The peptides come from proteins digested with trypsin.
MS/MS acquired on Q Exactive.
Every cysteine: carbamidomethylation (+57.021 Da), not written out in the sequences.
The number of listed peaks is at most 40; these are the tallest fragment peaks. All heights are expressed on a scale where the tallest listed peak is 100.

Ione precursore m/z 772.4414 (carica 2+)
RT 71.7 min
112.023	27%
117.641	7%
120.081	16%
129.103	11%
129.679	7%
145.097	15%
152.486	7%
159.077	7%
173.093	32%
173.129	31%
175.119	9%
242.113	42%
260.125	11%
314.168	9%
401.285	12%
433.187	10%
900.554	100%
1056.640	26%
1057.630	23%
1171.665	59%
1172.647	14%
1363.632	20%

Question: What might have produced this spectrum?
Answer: TASIDGVSVLAEILR - 99%

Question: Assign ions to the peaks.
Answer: a2 at 145.10, int AS at 159.08, b2 at 173.09, y1 at 175.12, b3-H2O at 242.11, b3 at 260.13, y3 at 401.29, y8 at 900.55, y10 at 1056.64, y11 at 1171.67

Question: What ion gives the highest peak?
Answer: It is y8 at m/z 900.554: the last 8 residues (SVLAEILR), charge 1+.

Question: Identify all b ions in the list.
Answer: b2 and b3.

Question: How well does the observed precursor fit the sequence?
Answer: The error is +4.2 ppm relative to the theoretical m/z of 772.4381.